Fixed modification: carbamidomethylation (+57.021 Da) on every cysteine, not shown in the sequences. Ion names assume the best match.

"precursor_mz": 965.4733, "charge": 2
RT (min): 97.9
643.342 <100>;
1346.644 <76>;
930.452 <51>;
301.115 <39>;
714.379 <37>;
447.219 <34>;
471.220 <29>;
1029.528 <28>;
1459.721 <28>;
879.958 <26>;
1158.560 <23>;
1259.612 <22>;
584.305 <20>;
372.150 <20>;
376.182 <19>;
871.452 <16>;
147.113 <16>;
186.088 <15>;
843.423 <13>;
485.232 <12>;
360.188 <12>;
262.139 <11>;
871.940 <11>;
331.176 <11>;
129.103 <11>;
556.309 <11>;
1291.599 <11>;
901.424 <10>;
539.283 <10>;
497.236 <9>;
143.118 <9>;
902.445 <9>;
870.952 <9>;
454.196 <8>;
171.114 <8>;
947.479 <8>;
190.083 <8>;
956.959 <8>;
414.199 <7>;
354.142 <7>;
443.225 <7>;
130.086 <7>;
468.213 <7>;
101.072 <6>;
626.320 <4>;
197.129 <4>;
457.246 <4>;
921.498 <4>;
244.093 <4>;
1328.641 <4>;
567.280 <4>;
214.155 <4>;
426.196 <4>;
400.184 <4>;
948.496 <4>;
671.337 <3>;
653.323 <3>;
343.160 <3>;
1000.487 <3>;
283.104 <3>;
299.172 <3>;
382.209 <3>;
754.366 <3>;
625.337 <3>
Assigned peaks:
y(1) +K	147.113
y(2) +D	262.139
y(3) +N	376.182
y(4) +A	447.219
y(6) +PV	643.342
y(7) +A	714.379
y(8) +E	843.423
y(9) +S	930.452
y(10) +V	1029.528
y(11) +E	1158.560
y(12) +T	1259.612
y(13) +S	1346.644
y(14) +I	1459.721
b(2) +VA	171.114
b(4) +DG	343.160
b(5) +Q	471.220
b(6) +I	584.305
b(7) +S	671.337
b(9) +TE	901.424
b(10) +V	1000.487
y(1)-H2O	129.103
y(1)-NH3	130.086
y(6)-H2O	625.337
y(6)-NH3	626.320
y(13)-H2O	1328.641
b(5)-NH3	454.196
b(6)-NH3	567.280
b(7)-H2O	653.323
b(8)-H2O	754.366
a(2)	143.118
a(5)	443.225
a(6)	556.309
precursor-NH3++	956.959
int(GQ)	186.088
int(PV)	197.129
int(ADG)	244.093
int(GQI)	299.172
int(DGQ)	301.115
int(ADGQ)	372.150
int(PVAN)	382.209
int(VAND)	400.184
int(DGQI)	414.199
int(PVAND)	497.236
immonium Q	101.072
Rank 1: VADGQISTEVSEAPVANDK (confident)
Modifications: none; Molecular formula: C80H132N22O33; Precursor mass error: -0.3 ppm; Share of listed intensity explained: 80%; From protein: Sodium- and chloride-dependent GABA transporter 1 (SLC6A1, P30531); Neutral mass: 1928.932 Da

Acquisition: The material is from Homo sapiens. Sample details: method: Q Exactive, LC-MS/MS. Cleavage enzyme: trypsin. Fragmentation technique: HCD.